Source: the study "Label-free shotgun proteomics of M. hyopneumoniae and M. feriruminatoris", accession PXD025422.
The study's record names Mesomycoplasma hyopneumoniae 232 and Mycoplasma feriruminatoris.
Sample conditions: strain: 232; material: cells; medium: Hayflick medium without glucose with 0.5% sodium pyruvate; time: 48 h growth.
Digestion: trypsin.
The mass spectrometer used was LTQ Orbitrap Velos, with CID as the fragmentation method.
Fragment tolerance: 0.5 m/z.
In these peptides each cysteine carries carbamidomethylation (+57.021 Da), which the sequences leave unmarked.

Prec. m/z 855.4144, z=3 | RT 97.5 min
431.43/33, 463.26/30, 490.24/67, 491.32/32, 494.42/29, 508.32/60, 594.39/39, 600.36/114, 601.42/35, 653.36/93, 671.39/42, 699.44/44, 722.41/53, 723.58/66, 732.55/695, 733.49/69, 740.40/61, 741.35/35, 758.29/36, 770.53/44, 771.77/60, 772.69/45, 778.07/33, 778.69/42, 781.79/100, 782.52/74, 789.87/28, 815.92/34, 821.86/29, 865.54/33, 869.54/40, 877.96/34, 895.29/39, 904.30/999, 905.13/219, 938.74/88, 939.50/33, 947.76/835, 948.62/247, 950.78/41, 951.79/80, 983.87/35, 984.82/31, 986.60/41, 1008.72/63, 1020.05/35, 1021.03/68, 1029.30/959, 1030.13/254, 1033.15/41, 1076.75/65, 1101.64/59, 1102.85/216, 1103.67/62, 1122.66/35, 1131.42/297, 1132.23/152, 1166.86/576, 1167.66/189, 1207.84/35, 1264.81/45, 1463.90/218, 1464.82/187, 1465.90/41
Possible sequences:
1) TMAGFYSPFVPGWDTHGLPIENK, probability 0.99
Mods: none
Calculated mass: 2563.2206 Da
Mass error: +0.3 ppm
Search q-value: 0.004
Precursor neutral mass: 2563.221 Da
Residues whose order the peaks leave open: T1-M2, P8-F9, P11-D14, T15-H16, G17-L18, P19-K23
Assigned peaks: y16(2+) (904.30); y18(2+) (1029.30); y17(2+) (947.76); y13(2+) (732.55); y21(2+) (1166.86); y20(2+) (1131.42); y13 (1463.90); y19(2+) (1102.85); y13 isotope (1464.82); y5 (600.36); y14(2+) (781.79); b6-18 (653.36); y17-18(2+) (938.74); b5-18 (490.24); y9 (1008.72); b7-18 (740.40); b5 (508.32); b10 (1101.64); y7 (770.53); b6 (671.39); b7 (758.29); y5 isotope (601.42); b7-18 isotope (741.35)